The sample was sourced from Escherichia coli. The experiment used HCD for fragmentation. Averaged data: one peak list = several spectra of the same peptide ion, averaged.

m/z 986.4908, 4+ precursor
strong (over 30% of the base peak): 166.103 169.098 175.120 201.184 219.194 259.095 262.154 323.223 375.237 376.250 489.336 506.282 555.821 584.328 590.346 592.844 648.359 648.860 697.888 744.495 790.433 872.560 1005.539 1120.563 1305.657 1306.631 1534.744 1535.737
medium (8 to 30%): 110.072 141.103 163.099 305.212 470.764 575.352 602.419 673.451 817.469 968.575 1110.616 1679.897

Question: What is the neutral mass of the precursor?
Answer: It is 3941.934 Da, since (m/z − 1.00728) × 4 gives that value.

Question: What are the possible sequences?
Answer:
1. (itraq8)-ALHEANAVGQVAGGVPAMC(cam)DGVTQGQDGMELSLLSR (prob. 99%)

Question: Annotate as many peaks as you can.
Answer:
m/z 175.120: y1
m/z 262.154: y2
m/z 375.237: y3
m/z 575.352: y5
m/z 817.469: y7
m/z 1005.539: y9
m/z 1120.563: y10
m/z 1305.657: y12
m/z 1534.744: y14
m/z 376.250: b1
m/z 489.336: b2
m/z 470.764: b6^2+
m/z 506.282: b7^2+
m/z 1110.616: b8
m/z 555.821: b8^2+
m/z 584.328: b9^2+
m/z 648.359: b10^2+
m/z 697.888: b11^2+
m/z 790.433: b14^2+
m/z 141.103: int PA-CO
m/z 169.098: int PA
m/z 110.072: imm H
m/z 305.212: intact tag
m/z 648.860: b10^2+ iso1
m/z 1535.737: y14 iso1

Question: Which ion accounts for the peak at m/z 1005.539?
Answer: Ion: y9. m/z: 1005.539. Corresponds to the last 9 residues (GMELSLLSR), charge 1+.

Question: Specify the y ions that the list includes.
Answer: y1, y2, y3, y5, y7, y9, y10, y12 and y14.